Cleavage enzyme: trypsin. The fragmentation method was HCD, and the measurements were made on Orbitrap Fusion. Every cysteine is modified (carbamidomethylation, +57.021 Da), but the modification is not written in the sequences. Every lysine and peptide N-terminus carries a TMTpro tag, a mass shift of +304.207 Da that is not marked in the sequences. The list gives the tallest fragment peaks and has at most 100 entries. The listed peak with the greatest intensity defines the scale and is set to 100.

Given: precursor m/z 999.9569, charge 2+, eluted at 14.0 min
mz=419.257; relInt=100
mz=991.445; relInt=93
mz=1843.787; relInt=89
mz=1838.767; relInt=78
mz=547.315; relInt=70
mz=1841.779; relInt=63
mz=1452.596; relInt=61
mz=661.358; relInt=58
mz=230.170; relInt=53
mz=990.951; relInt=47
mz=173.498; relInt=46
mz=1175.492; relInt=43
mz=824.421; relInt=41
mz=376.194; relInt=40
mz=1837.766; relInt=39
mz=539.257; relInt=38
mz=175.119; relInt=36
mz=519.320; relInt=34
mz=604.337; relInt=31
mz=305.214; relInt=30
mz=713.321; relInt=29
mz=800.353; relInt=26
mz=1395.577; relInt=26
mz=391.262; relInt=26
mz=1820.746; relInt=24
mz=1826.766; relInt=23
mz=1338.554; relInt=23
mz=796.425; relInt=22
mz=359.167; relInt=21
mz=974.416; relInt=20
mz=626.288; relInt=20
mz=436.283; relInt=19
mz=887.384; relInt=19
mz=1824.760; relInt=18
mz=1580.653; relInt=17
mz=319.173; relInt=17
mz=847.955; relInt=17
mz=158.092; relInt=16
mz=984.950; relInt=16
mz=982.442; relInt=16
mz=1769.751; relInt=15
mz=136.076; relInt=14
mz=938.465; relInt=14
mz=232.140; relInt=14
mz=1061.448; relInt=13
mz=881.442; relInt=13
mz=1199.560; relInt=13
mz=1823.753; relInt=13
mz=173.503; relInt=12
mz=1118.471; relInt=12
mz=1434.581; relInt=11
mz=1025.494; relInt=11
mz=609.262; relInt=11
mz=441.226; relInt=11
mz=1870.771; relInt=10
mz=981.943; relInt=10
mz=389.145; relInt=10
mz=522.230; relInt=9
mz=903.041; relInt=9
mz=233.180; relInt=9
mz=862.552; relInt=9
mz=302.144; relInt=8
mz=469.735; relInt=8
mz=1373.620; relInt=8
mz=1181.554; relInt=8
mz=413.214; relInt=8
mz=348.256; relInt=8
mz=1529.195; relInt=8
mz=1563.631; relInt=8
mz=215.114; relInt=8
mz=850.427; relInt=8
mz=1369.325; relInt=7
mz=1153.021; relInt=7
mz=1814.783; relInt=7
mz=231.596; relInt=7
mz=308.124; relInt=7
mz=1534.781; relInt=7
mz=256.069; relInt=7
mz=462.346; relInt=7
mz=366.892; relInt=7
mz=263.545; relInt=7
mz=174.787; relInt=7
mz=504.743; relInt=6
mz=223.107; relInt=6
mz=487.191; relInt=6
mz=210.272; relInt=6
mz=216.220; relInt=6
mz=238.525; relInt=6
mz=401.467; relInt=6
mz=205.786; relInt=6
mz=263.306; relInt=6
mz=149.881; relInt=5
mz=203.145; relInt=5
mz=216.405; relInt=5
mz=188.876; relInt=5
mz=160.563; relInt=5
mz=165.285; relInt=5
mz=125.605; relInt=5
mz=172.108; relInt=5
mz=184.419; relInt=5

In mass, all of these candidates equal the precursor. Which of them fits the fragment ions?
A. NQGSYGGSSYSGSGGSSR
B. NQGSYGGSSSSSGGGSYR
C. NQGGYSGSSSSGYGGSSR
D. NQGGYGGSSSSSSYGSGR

D = NQGGYGGSSSSSSYGSGR. Matches among the b and y ions: 8 for A, 9 for B, 14 for C and 27 for D.

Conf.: confident
Annotation:
| m/z | ion |
|---|---|
| 419.257 | b1 |
| 991.445 | precursor-NH3^2 |
| 547.315 | b2 |
| 1452.596 | y16 |
| 661.358 | b4 |
| 990.951 | precursor-H2O^2 |
| 1175.492 | y13 |
| 824.421 | b5 |
| 376.194 | y4 |
| 539.257 | y5 |
| 175.119 | y1 |
| 519.320 | a2 |
| 604.337 | b3 |
| 305.214 | cleaved tag |
| 713.321 | y7 |
| 800.353 | y8 |
| 1395.577 | y15 |
| 391.262 | a1 |
| 1338.554 | y14 |
| 796.425 | a5 |
| 359.167 | y4-NH3 |
| 974.416 | y10 |
| 626.288 | y6 |
| 887.384 | y9 |
| 1580.653 | y17 |
| 319.173 | y3 |
| 158.092 | y1-NH3 |
| 136.076 | immonium Y |
| 938.465 | b7 |
| 232.140 | y2 |
| 1061.448 | y11 |
| 881.442 | b6 |
| 1199.560 | b10 |
| 1118.471 | y12 |
| 1434.581 | y16-H2O |
| 1025.494 | b8 |
| 609.262 | y6-NH3 |
| 522.230 | y5-NH3 |
| 302.144 | y3-NH3 |
| 1373.620 | b12 |
| 1181.554 | b10-H2O |
| 1563.631 | y17-NH3 |
| 215.114 | y2-NH3 |
| 308.124 | int. SYG |